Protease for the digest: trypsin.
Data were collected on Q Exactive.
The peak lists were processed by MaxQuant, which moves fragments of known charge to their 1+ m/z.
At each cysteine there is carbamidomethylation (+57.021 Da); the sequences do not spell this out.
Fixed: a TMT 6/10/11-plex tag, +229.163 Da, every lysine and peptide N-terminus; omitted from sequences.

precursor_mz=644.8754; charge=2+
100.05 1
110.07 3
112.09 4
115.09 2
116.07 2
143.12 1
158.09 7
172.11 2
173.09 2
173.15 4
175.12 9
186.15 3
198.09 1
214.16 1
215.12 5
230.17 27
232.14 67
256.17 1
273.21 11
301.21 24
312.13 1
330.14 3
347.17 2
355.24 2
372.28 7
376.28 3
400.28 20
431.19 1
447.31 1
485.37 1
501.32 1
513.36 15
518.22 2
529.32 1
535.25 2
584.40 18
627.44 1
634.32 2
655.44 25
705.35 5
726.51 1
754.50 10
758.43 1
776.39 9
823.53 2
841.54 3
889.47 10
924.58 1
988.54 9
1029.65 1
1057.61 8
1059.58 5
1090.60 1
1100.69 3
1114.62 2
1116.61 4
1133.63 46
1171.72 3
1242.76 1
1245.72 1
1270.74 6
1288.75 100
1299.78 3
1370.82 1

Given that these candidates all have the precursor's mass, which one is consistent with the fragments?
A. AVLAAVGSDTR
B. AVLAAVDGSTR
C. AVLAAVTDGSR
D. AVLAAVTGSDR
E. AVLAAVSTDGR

Final answer: E, AVLAAVSTDGR.

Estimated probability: 99%
Identified fragments: immonium R-NH3 (112.09), y1-NH3+ (158.09), y1+ (175.12), y2-NH3+ (215.12), tag ion (230.17), y2+ (232.14), LAA internal (256.17), a1+ (273.21), b1+ (301.21), y3-NH3+ (330.14), y3+ (347.17), VLAA internal (355.24), a2+ (372.28), b2+ (400.28), y4-NH3+ (431.19), a3+ (485.37), b3+ (513.36), y5-NH3+ (518.22), y5+ (535.25), b4+ (584.40), a5+ (627.44), y6+ (634.32), b5+ (655.44), y7+ (705.35), a6+ (726.51), b6+ (754.50), y8+ (776.39), b7-H2O+ (823.53), b7+ (841.54), y9+ (889.47), b8-H2O+ (924.58), y10+ (988.54), b9+ (1057.61), b10+ (1114.62), prec+ (1288.75)